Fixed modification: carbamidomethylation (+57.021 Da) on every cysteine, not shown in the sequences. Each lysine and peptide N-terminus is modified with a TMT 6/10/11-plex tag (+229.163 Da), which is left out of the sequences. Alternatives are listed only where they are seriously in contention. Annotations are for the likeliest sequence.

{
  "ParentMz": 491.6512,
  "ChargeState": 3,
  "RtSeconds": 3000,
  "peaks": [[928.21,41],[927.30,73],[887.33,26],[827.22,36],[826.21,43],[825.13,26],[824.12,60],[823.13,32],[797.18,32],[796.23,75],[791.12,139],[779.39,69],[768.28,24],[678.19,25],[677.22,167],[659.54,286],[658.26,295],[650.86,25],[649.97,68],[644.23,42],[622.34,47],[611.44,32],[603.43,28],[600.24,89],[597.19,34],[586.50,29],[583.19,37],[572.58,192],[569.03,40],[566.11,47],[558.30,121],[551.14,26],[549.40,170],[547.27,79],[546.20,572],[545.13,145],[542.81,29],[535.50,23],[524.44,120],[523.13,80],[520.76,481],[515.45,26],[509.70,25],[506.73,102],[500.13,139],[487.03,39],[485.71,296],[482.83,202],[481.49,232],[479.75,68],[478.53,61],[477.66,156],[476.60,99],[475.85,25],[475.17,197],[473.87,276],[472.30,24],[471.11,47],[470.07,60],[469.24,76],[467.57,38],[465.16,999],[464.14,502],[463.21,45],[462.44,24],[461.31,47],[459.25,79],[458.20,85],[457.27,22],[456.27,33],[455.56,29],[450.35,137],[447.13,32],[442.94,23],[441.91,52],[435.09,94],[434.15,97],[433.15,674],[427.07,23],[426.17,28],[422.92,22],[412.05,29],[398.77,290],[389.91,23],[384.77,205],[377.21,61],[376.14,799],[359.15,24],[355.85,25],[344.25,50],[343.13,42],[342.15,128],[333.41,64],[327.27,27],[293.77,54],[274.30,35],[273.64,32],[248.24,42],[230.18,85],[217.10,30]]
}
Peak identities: 376.14 [y1 +K]; 433.15 [y2 +G]; 546.20 [y3 +L]; 677.22 [y4 +M]; 887.33 [y6 +PI]; 342.15 [b4²⁺]; 398.77 [b5²⁺ +I]; 464.14 [b6²⁺ +M]; 520.76 [b7²⁺ +L]; 549.40 [b8²⁺ +G]; 558.30 [a3]; 485.71 [precursor-H2O³⁺]; 377.21 [y1 M+1]; 434.15 [y2 M+1]; 547.27 [y3 M+1]; 678.19 [y4 M+1]
Candidates:
  RLSPIMLGK | 99%
Modifications: only the fixed ones; Precursor error: +0.2 ppm; Intensity explained: 40%; Bonds covered: 6 of 8; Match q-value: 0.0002; Protein's organism: Mus musculus

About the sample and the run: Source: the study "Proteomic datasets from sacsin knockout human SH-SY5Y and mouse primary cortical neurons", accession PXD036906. Organism of origin: Mus musculus. Protein digestion was performed with trypsin. The peptide ions were fragmented by CID. Fragment masses are of low resolution, good to about 0.5 m/z.